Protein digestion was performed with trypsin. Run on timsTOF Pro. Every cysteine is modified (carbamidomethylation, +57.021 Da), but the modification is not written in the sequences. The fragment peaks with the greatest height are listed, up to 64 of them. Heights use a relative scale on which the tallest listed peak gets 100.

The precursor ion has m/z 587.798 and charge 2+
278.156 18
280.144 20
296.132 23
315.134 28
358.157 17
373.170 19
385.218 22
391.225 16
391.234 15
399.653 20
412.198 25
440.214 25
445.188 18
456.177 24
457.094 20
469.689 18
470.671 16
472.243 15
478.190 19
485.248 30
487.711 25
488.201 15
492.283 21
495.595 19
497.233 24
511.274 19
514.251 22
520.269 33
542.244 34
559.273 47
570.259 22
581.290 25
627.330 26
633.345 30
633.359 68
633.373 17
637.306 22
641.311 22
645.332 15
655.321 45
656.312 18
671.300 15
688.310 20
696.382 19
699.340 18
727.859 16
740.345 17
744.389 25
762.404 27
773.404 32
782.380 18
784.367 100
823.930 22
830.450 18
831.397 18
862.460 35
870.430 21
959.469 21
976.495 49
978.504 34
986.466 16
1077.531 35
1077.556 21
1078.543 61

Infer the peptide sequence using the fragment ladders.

A precursor at m/z 587.798 with charge 2+ means a neutral mass of 1173.581 Da.

In the y series, reading runs from the C-terminus and begins at water plus a proton (19.018):
y2 278.156: +259.138 = a gap (could be K + M, in either order)
y3 391.234: +113.078 = L/I
y4 520.269: +129.035 = E
y5 633.359: +113.090 = L/I
y6 762.404: +129.045 = E
y8 976.495: +214.091 = a gap (could be D + V, in either order)
y9 1077.556: +101.061 = T
Going from the last y ion to the whole peptide (MH+): 97.03 = P

b series, reading in from the N-terminus, initial value a proton (1.007):
b ion 542.244: +541.237 = a gap of unknown composition
b ion 655.321: +113.077 = L/I
b ion 784.367: +129.046 = E
Delta (MH+ - H2O - last b): 372.21 = a gap of unknown composition

Result: PT[gap 214.091]ELEL[gap 259.138], incomplete where a mass is shown. Any L could be I.

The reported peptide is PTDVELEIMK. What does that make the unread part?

- DV: calculated 214.095, observed 214.091
- MK: calculated 259.135, observed 259.138
The whole peptide comes to 1173.595 Da, against 1173.581 measured.

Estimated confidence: secure
Marked peaks: 278.156 y_2, 391.234 y_3, 520.269 y_4, 633.359 y_5, 762.404 y_6, 976.495 y_8, 1077.556 y_9, 542.244 b_5, 655.321 b_6, 784.367 b_7, 744.389 y_6-H2O, 959.469 y_8-NH3, 637.306 b_6-H2O, 514.251 a_5, 627.330 a_6, 445.188 internal TDVE